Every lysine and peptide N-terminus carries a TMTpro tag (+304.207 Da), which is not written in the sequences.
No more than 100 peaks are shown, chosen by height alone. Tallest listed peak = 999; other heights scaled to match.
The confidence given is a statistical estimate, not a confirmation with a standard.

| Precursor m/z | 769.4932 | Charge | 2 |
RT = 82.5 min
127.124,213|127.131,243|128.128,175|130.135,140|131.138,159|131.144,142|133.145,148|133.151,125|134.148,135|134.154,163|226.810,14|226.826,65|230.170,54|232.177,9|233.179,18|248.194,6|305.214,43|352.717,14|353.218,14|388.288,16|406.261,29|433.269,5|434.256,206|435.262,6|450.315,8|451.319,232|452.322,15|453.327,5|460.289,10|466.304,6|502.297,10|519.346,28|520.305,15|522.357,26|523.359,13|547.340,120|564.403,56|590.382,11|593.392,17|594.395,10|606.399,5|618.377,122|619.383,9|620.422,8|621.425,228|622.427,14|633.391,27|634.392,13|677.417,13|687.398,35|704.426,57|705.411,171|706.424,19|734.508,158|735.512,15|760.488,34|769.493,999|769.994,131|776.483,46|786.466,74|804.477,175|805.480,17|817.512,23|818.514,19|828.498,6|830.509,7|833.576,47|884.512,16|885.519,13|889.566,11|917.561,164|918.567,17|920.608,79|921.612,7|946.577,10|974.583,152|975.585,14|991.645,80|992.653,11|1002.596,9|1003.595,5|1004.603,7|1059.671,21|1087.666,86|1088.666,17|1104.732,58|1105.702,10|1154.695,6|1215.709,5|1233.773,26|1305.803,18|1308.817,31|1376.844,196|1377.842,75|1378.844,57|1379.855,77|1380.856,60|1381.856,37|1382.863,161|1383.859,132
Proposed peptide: EIASVLGIK
Chance of being right: 99%
Other contenders: none found
Mods: only the fixed ones
Formula: C58[13C]14H126N12[15N]4O19
Theoretical neutral mass: 1536.9736 Da
Matched intensity: 79%
Bonds covered: 8 of 8
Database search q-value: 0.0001
Protein match: Probable signale peptide (Bd2606, Q6MK10)
Residues: 149-157
Organism: Bdellovibrio bacteriovorus
Measured neutral mass: 1536.972 Da
Order not fixed by the main ion series: none
Fragment assignments: y1 451.319 | y2 564.403 | y3 621.425 | y4 734.508 | y5 833.576 | y6 920.608 | y7 991.645 | y8 1104.732 | b1 434.256 | b2 547.340 | b3 618.377 | b4 705.411 | b5 804.477 | b6 917.561 | b7 974.583 | b8 1087.666 | b4-18 687.398 | b5-18 786.466 | a1 406.261 | a2 519.346 | a3 590.382 | a4 677.417 | a5 776.483 | a6 889.566 | a8 1059.671 | precursor-18^2 760.488 | precursor^2 769.493 | intact tag 305.214 | tag reporter 127.124 | tag reporter 127.131 | tag reporter 128.128 | tag reporter 130.135 | tag reporter 131.138 | tag reporter 131.144 | tag reporter 133.145 | tag reporter 133.151 | tag reporter 134.148 | tag reporter 134.154 | b1 13C 435.262 | y1 13C 452.322 | y1 13C2 453.327 | b3 13C 619.383 | y3 13C 622.427 | y4 13C 735.512 | precursor^2 13C 769.994 | b5 13C 805.480 | b6 13C 918.567 | y6 13C 921.612 | b7 13C 975.585 | y7 13C 992.653 | b8 13C 1088.666

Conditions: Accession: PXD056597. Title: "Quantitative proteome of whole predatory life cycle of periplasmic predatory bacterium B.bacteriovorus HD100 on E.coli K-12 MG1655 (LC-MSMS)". This one is from Bdellovibrio bacteriovorus HD100. Conditions of this sample: strain: HD100 and K-12 MG1655; material: cell pellet; genotype: wild type; medium: Ca/HEPES buffer. Proteins were proteolysed with trypsin. Mass spectrometer used: Orbitrap Fusion Lumos.